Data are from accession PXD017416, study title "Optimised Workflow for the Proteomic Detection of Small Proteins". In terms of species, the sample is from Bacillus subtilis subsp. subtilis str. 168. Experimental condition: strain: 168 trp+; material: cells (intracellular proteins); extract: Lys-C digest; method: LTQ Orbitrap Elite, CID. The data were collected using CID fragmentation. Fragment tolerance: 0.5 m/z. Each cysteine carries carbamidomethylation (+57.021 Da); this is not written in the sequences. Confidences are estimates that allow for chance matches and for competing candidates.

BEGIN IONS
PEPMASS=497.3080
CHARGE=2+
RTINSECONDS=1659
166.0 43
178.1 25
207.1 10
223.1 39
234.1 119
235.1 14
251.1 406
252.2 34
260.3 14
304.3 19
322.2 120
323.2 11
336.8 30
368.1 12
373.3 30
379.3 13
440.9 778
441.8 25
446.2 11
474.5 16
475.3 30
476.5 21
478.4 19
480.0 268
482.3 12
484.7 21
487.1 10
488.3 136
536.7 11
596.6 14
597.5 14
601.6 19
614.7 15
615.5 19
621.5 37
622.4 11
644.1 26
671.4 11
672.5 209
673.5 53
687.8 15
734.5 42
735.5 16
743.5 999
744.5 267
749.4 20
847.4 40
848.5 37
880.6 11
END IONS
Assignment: IHAGIELLK (0.99)
Mods: none
Matched intensity: 81%
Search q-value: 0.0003
Protein's organism: Bacillus subtilis
Neutral mass: 992.601 Da
Order not shown by the fragments: G4-E6
What each peak is:
373.3 → y(3)
672.5 → y(6)
336.8 → y(6)^2+
743.5 → y(7)
440.9 → y(8)^2+
251.1 → b(2)
322.2 → b(3)
621.5 → b(6)
734.5 → b(7)
847.4 → b(8)
234.1 → b(2)-17
475.3 → b(5)-17
223.1 → a(2)
488.3 → parent-18^2+
622.4 → b(6) 13C
673.5 → y(6) 13C
735.5 → b(7) 13C
744.5 → y(7) 13C